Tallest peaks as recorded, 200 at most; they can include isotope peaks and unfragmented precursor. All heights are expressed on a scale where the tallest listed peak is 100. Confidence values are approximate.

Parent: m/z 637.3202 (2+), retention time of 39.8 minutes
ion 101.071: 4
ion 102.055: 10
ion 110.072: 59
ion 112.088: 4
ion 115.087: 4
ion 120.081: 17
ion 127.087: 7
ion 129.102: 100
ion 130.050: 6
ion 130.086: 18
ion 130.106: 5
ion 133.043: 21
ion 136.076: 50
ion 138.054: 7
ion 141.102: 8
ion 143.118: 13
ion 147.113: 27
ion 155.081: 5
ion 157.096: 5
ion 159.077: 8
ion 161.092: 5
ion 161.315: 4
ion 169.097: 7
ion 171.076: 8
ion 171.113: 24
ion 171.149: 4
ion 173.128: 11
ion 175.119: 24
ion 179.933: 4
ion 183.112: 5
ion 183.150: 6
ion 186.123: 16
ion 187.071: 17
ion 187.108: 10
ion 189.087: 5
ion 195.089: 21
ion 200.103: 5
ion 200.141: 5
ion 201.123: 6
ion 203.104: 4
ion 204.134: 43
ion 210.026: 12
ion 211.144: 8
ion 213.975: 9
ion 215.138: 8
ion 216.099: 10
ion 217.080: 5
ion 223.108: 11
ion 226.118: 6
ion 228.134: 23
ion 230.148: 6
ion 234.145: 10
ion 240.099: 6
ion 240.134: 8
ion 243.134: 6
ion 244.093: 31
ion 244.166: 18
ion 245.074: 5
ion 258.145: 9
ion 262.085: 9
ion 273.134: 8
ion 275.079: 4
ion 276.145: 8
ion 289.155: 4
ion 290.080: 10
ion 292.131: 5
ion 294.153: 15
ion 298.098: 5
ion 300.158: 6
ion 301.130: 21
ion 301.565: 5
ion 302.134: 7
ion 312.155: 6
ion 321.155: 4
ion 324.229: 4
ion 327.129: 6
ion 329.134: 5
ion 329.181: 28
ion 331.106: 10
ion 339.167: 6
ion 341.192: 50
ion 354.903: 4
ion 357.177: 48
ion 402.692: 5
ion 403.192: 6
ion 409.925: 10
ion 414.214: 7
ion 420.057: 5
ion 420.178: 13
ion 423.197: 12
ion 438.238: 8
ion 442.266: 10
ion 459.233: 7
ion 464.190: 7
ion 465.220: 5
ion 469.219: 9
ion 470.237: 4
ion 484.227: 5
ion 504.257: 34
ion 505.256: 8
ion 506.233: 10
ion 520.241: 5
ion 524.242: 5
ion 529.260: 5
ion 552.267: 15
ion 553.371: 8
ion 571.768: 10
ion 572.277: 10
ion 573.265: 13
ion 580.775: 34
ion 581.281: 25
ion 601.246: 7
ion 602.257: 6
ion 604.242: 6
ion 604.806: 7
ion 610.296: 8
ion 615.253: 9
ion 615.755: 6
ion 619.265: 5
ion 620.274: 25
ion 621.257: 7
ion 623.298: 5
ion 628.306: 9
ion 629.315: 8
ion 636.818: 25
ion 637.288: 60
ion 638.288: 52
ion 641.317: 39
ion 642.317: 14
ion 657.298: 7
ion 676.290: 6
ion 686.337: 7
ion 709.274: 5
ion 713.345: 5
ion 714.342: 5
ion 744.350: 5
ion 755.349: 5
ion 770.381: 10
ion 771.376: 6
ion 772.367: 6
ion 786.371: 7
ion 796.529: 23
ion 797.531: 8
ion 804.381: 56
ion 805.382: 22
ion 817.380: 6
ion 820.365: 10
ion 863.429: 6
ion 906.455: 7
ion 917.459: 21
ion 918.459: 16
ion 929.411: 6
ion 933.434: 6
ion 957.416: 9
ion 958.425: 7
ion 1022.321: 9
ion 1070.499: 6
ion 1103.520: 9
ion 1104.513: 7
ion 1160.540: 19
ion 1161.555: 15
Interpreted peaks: 147.113 y1, 204.134 y2, 341.192 y3, 504.257 y4, 641.317 y5, 321.155 y5++, 804.381 y6, 402.692 y6++, 917.459 y7, 459.233 y7++, 1103.520 y9, 552.267 y9++, 1160.540 y10, 580.775 y10++, 171.113 b2, 228.134 b3, 357.177 b4, 770.381 b7, 933.434 b8, 1070.499 b9, 129.102 y1-H2O, 130.086 y1-NH3, 186.123 y2-H2O, 187.108 y2-NH3, 571.768 y10-H2O++, 339.167 b4-H2O, 143.118 a2, 200.141 a3, 329.181 a4, 628.306 prec-H2O++, 159.077 internal GE-CO, 187.071 internal GE, 195.089 internal HG, 215.138 internal EI-CO, 243.134 internal EI, 244.093 internal GGE, 273.134 internal YH-CO, 301.130 internal YH, 414.214 internal IYH, 464.190 internal YHY, 102.055 E immonium, 110.072 H immonium, 136.076 Y immonium, 130.106 y1-H2O isotope, 302.134 internal YH isotope, 505.256 y4 isotope, 581.281 y10++ isotope, 642.317 y5 isotope, 805.382 y6 isotope, 918.459 y7 isotope
What it could be:
1. LGGEIYHYHGK, very strong
Calculated mass: 1272.6251 Da
Error: +0.6 ppm
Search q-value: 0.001
Protein match: Phytanoyl-CoA dioxygenase family protein (DPMN_108274, A0A9D4K8T4)
Location: 96-106
Measured neutral mass: 1272.626 Da
Order not fixed by the main ion series: none

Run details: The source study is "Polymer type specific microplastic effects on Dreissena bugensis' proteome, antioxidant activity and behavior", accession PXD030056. The sample was sourced from Dreissena rostriformis bugensis. Experimental condition: material: digestive gland. Digest: trypsin. Measured on Q Exactive HF-X.